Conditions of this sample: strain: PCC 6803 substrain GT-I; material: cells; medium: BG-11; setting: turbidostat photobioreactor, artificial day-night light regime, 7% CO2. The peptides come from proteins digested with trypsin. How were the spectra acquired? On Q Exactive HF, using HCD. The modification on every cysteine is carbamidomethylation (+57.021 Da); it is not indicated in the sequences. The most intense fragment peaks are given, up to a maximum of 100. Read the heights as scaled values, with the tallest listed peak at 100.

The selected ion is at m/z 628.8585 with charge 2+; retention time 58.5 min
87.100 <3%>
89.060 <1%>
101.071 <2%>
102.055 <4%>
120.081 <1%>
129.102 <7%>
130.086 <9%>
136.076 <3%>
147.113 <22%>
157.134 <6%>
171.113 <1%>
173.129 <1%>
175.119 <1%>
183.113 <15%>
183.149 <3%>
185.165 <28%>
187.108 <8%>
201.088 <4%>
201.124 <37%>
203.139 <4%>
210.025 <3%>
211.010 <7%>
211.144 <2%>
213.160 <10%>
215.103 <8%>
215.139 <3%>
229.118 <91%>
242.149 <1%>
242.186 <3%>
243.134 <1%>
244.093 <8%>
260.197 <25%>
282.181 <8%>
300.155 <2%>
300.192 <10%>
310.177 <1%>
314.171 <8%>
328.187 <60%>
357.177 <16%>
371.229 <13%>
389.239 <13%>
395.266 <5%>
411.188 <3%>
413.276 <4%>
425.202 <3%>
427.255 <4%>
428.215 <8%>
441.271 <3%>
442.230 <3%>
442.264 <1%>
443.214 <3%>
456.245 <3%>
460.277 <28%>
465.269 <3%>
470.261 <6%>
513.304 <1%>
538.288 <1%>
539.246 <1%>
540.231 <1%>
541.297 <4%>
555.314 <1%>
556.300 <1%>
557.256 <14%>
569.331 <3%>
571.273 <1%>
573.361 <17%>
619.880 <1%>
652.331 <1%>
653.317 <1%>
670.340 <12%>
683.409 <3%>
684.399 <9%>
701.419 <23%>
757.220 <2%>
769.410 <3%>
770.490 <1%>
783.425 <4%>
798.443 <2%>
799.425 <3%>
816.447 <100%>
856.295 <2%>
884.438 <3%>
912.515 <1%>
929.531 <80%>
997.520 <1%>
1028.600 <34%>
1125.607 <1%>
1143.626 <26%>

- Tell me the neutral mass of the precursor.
  1255.702 Da, i.e. (m/z − 1.00728) × 2.

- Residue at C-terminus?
  Residue: lysine (K).

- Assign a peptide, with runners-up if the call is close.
  LDVLDQLAEIK - 99%

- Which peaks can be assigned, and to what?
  {"Imm-Q": 101.07, "Imm-E": 102.06, "y1-H2O": 129.10, "y1-NH3": 130.09, "y1": 147.11, "int VL-CO": 185.17, "int DV-CO": 187.11, "int AE": 201.09, "a2": 201.12, "int VL": 213.16, "int DV": 215.10, "int EI-CO": 215.14, "b2": 229.12, "int QL": 242.15, "y2-H2O": 242.19, "int EI": 243.13, "int DQ": 244.09, "y2": 260.20, "a3": 300.19, "b3-H2O": 310.18, "int LAE": 314.17, "b3": 328.19, "int LDQ": 357.18, "y3-H2O": 371.23, "y3": 389.24, "a4": 413.28, "int LAEI": 427.26, "int DQLA": 428.22, "b4": 441.27, "int QLAE": 442.23, "y4-H2O": 442.26, "int DVLD": 443.21, "int VLDQ": 456.25, "y4": 460.28, "y8^2": 465.27, "int LDQL": 470.26, "b5-H2O": 538.29, "b5": 556.30, "y5": 573.36, "y6-H2O": 683.41, "y6-NH3": 684.40, "y6": 701.42, "y7-H2O": 798.44, "y7-NH3": 799.43, "y7": 816.45, "y8": 929.53, "b9": 997.52, "y9": 1028.60, "y10-H2O": 1125.61, "y10": 1143.63}

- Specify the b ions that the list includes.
  b2, b3, b4, b5 and b9.